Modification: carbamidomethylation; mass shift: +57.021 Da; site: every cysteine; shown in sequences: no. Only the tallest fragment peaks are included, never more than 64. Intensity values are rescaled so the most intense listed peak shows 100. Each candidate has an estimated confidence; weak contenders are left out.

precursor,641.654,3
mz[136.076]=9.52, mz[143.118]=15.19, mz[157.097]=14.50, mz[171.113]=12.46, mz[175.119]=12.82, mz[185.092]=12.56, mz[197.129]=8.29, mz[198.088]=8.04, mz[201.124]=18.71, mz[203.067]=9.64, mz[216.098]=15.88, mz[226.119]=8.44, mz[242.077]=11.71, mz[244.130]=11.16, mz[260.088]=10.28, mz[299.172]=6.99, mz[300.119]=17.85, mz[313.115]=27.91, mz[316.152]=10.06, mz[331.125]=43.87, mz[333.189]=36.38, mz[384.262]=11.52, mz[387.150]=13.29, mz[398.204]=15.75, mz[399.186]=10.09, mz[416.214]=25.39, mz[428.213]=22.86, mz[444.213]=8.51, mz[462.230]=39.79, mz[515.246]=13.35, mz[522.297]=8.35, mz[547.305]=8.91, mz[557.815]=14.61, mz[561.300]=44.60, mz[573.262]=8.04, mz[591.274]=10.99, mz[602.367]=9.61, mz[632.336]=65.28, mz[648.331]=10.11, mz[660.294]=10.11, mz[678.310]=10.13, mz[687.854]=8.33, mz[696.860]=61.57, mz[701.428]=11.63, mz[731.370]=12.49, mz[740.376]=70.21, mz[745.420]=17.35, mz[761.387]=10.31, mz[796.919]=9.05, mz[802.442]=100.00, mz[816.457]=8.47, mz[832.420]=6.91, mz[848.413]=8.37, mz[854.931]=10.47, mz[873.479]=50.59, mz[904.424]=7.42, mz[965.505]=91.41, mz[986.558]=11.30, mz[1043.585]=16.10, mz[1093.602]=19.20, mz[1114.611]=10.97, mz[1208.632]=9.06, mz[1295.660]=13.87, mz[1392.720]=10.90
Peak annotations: 175.119 y1 +R | 333.189 y3 +GT | 462.230 y4 +E | 561.300 y5 +V | 632.336 y6 +A | 745.420 y7 +L | 802.442 y8 +G | 965.505 y9 +Y | 1093.602 y10 +K | 547.305 y10(2+) | 1208.632 y11 +D | 1295.660 y12 +S | 648.331 y12(2+) | 1392.720 y13 +P | 696.860 y13(2+) | 740.376 y14(2+) +S | 796.919 y15(2+) +I | 216.098 b3 +AGS | 331.125 b4 +D | 444.213 b5 +I | 731.370 b15(2+) | 687.854 y13-H2O(2+) | 198.088 b3-H2O | 313.115 b4-H2O | 416.214 a5 | 143.118 internal GL-CO | 157.097 internal SP-CO | 171.113 internal GL | 185.092 internal SP | 201.124 internal IS | 203.067 internal SD | 242.077 internal GSD-H2O | 244.130 internal DK | 260.088 internal GSD | 300.119 internal PSD | 316.152 internal SDI | 387.150 internal SPSD | 428.213 internal PSDK | 591.274 internal PSDKY | 136.076 Imm-Y
Candidates:
  AGSDISPSDKYGLAVEGTR [0.99]
Mods: none; Chemical formula: C81H131N23O31; Matched intensity: 77%; Bond coverage: 15 of 18; Precursor neutral mass: 1921.940 Da; Stretches of unproven order: A1-S3, G17-T18

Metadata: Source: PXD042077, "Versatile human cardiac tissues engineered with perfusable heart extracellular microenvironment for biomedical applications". The sample was obtained from Sus scrofa domesticus. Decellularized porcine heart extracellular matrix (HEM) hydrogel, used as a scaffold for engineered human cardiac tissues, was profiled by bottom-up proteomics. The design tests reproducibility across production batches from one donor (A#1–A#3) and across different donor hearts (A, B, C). Recorded for this sample: material: decellularized heart extracellular matrix hydrogel. Proteins were proteolysed with trypsin. Instrument = Q Exactive HF; fragmentation = HCD.